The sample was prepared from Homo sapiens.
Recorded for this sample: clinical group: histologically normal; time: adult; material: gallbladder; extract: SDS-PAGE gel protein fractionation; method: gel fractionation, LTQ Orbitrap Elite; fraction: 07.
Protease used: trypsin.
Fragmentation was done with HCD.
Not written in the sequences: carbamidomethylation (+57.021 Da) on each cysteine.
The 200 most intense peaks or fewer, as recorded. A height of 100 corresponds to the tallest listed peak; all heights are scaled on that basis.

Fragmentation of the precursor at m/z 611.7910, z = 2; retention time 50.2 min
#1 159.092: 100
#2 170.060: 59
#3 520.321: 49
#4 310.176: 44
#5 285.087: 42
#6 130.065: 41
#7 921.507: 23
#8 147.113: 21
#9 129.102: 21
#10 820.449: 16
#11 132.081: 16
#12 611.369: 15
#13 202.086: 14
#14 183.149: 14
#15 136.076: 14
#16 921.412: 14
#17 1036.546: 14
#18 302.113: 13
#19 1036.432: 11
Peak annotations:
  147.113 y1
  310.176 y2
  520.321 y4
  302.113 b2
  129.102 y1-H2O
  136.076 imm(Y)
  159.092 imm(W)
Candidate: WDTGENPIYK, 0.80; alternatively WDTANN[Deamidated]PLYK, 0.05
Different peptides fit this precursor.
Neutral mass: 1221.567 Da